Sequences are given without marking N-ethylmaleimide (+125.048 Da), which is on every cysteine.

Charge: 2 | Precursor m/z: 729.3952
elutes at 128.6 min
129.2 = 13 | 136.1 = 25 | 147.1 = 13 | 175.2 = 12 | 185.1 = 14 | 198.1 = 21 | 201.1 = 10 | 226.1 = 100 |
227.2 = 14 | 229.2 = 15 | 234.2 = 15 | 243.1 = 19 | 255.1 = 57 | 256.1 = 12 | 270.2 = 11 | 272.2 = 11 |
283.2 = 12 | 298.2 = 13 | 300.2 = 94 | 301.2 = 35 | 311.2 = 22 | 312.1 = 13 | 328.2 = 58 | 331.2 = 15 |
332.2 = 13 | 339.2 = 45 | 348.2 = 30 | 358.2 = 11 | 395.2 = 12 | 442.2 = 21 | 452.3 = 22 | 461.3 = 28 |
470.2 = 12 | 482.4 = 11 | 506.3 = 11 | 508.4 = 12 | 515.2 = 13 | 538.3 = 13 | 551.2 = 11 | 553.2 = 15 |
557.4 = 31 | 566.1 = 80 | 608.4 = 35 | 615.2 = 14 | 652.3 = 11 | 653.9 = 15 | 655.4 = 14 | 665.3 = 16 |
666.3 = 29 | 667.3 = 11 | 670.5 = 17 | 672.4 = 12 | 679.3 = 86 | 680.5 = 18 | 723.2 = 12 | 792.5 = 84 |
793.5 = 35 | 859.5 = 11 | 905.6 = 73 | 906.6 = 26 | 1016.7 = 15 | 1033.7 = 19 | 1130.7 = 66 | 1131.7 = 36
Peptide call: CVPQIIAFLNSK (almost certain, 99%)
PTMs: only the fixed ones
Chemical formula: C67H108N16O18S
Monoisotopic mass: 1456.7748 Da
Precursor mass error: +0.7 ppm
Share of listed intensity explained: 53%
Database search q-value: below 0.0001
Protein: E3 UFM1-protein ligase 1 (UFL1, O94874)
Position in protein: 708-719
Taxon: Homo sapiens
Neutral mass: 1456.776 Da
Stretches of unproven order: C1-V2
What each peak is: 129.2: y1-H2O, 147.1: y1, 201.1: a1, 234.2: y2, 300.2: a2, 328.2: b2, 331.2: y3-NH3 or y6-H2O++, 348.2: y3, 461.3: y4, 553.2: b4, 566.1: y10++, 608.4: y5, 666.3: b5, 667.3: b5 13C, 679.3: y6, 680.5: y6 13C, 792.5: y7, 793.5: y7 13C, 905.6: y8, 906.6: y8 13C, 1033.7: y9, 1130.7: y10, 1131.7: y10 13C

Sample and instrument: The study's record names Homo sapiens and Mus musculus. Recorded for this sample: extract: in-gel tryptic digest. Digestion enzyme: trypsin. MS instrument: Orbitrap Fusion Lumos | fragmentation: HCD. Fragments were measured at unit resolution, so match them within 0.5 m/z.